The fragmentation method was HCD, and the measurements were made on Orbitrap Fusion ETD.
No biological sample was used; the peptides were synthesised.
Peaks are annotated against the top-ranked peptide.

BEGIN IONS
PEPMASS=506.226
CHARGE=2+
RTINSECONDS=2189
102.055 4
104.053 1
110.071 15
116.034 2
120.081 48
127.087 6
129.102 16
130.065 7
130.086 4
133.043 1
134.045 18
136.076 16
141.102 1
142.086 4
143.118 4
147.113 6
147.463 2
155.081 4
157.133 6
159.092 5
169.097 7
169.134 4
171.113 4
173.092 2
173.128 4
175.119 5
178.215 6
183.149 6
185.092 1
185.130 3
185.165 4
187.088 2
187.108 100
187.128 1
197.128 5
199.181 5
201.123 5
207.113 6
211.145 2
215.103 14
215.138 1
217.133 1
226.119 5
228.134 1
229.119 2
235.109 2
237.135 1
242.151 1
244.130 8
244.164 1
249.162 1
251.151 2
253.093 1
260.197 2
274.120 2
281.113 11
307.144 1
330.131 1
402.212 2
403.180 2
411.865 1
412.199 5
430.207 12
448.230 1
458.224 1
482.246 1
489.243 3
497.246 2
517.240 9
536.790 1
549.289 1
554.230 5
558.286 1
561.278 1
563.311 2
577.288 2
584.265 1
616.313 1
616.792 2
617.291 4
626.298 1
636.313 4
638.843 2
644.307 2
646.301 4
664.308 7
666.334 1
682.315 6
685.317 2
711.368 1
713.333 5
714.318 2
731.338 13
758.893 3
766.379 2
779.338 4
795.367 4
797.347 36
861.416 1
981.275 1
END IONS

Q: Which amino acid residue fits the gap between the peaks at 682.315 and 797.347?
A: Peak-to-peak difference 115.032; matches aspartate (D), residue mass 115.027.

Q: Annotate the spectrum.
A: 116.03 is y_1-H2O; 120.08 is Imm-F; 134.05 is y_1; 159.09 is Imm-W; 187.11 is a_2; 207.11 is int SF-CO; 215.10 is b_2; 235.11 is int SF; 244.13 is int DK; 274.12 is int WS; 281.11 is y_2; 330.13 is b_3; 402.21 is int KWS; 430.21 is int DKW; 458.22 is b_4; 517.24 is int DKWS; 549.29 is int KWSF; 554.23 is y_4; 616.31 is a_5; 626.30 is b_5-H2O; 644.31 is b_5; 664.31 is y_5-H2O; 682.32 is y_5; 713.33 is b_6-H2O; 731.34 is b_6; 779.34 is y_6-H2O; 797.35 is y_6

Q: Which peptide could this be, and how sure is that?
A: DVDKWSFD (99%)

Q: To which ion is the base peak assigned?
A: The ion at m/z 187.108 is a_2, corresponding to the first 2 residues (DV), charge 1+, minus CO.